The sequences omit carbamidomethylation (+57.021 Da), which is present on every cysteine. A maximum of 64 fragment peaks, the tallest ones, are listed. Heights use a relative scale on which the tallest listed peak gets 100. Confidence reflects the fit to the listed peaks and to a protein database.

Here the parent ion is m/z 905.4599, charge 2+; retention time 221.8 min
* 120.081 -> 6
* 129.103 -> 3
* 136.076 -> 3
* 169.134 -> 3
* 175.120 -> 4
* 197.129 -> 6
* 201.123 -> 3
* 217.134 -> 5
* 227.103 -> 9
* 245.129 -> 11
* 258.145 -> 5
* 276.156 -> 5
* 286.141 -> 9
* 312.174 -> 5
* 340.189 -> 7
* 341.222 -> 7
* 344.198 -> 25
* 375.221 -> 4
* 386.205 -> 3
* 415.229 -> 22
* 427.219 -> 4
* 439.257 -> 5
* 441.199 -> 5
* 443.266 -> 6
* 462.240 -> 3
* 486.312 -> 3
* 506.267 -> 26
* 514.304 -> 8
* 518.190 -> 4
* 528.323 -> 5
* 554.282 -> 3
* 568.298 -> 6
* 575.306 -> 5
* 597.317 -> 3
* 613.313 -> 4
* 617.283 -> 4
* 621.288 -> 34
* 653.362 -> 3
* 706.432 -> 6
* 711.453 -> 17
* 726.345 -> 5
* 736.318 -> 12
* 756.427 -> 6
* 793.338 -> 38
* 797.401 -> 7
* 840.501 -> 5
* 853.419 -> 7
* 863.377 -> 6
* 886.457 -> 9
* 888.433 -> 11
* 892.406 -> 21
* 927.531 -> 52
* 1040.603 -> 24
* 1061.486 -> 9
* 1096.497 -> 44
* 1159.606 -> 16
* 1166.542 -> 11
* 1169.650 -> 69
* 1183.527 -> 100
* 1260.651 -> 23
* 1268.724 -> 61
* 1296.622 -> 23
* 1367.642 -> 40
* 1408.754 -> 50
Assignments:
276.156  y2 +EK
375.221  y3 +V
506.267  y4 +M
621.288  y5 +N[Deamidated]
736.318  y6 +D
793.338  y7 +G
892.406  y8 +V
1096.497  y10 +GF
1183.527  y11 +S
1296.622  y12 +I
1367.642  y13 +A
197.129  b2 +VP
344.198  b3 +F
443.266  b4 +V
514.304  b5 +A
129.103  y1-H2O
258.145  y2-H2O
169.134  a2
201.123  internal IS
217.134  internal PF-CO
245.129  internal PF
120.081  immonium F
Interpretation: VPFVAISGFVGDN[Deamidated]MVEK (0.99)
Molecular formula: C83H128N18O25S; Calculated monoisotopic mass: 1808.9019 Da; Intensity explained: 45%; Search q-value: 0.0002; Organism: Toxoplasma gondii; Order taken from the database: V1-P2, G8-F9, E16-K17

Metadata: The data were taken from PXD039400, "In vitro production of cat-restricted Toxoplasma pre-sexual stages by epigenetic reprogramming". The study covers Homo sapiens and Toxoplasma gondii RH. Experimental condition: strain: RH AP2XII-1 mAID / AP2XI-2 mAID; material: infected human foreskin fibroblast cells; genotype: AP2XII-1 and AP2XI-2 conditional double knockdown (auxin-inducible degron); treatment: indole-3-acetic acid (AP2 depletion); time: 48 h; medium: DMEM with 10% fetal bovine serum. Proteins were proteolysed with trypsin. The spectra were recorded on Q Exactive HF.